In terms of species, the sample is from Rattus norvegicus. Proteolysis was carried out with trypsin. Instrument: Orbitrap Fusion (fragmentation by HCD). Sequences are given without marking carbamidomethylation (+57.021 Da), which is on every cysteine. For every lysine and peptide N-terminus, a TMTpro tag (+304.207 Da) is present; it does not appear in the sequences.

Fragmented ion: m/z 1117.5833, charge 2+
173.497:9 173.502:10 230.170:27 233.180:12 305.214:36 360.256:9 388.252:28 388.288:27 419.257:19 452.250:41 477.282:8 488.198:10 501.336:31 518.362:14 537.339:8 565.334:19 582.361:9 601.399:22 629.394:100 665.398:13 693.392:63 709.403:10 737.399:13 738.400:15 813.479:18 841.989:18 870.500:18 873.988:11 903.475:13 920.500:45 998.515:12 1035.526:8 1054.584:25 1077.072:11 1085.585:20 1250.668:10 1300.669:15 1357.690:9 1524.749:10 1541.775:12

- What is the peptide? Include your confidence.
  - M(ox)LQPSGPPADKPEEN | 99%

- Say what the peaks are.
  [(305.214, "whole tag"), (452.250, "b1"), (488.198, "y4"), (501.336, "b2-CH4SO"), (537.339, "a2"), (565.334, "b2"), (629.394, "b3-CH4SO"), (665.398, "a3"), (693.392, "b3"), (813.479, "b5-CH4SO"), (870.500, "b6-CH4SO"), (873.988, "b11^2+"), (903.475, "y5-NH3"), (920.500, "y5"), (1035.526, "y6"), (1085.585, "parent-CH4SO^2+"), (1250.668, "b10-CH4SO"), (1300.669, "y9"), (1357.690, "y10"), (1524.749, "y12-NH3"), (1541.775, "y12")]

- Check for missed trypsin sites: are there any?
  None present.